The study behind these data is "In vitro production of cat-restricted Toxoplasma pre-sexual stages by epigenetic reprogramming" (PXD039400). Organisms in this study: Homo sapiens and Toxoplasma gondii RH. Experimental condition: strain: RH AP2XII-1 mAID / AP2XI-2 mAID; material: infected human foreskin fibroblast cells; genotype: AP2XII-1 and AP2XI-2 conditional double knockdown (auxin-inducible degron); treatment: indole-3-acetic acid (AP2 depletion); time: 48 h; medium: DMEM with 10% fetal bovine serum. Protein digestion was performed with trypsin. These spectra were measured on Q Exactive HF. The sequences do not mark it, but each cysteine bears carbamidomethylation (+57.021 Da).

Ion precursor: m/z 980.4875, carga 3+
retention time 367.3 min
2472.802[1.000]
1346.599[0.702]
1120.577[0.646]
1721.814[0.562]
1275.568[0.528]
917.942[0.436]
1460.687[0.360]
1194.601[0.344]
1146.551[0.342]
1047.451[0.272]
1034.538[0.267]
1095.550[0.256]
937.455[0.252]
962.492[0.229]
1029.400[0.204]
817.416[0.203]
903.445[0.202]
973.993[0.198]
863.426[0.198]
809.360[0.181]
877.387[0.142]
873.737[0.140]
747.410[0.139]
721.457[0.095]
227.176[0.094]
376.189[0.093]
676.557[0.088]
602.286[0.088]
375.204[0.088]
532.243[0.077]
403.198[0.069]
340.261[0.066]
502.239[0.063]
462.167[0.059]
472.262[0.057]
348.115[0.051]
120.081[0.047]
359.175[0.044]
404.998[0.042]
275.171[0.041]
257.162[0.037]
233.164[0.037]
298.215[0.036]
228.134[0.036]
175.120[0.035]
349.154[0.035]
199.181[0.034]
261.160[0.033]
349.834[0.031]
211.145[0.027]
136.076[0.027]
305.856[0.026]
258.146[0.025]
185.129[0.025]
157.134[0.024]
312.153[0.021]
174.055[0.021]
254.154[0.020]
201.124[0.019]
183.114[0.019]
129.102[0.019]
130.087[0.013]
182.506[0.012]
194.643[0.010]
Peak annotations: [(1346.60, "y(11)"), (1275.57, "y(10)"), (1047.45, "y(8)"), (973.99, "y(16)++"), (809.36, "b(6)"), (602.29, "y(5)"), (375.20, "a(3)"), (532.24, "b(4)"), (403.20, "b(3)"), (340.26, "LLI internal"), (462.17, "W[Dioxidation]EN internal"), (120.08, "imm(F)"), (275.17, "y(2)"), (257.16, "y(2)-H2O"), (298.22, "ALL internal"), (349.15, "NYA internal"), (136.08, "imm(Y)"), (258.15, "y(2)-NH3"), (185.13, "b(2)"), (157.13, "a(2)"), (129.10, "y(1)-H2O"), (130.09, "y(1)-NH3")]
Rank 1: LAW[Dioxidation]ENYALLINFLAEVECRPDDQK, probability 0.40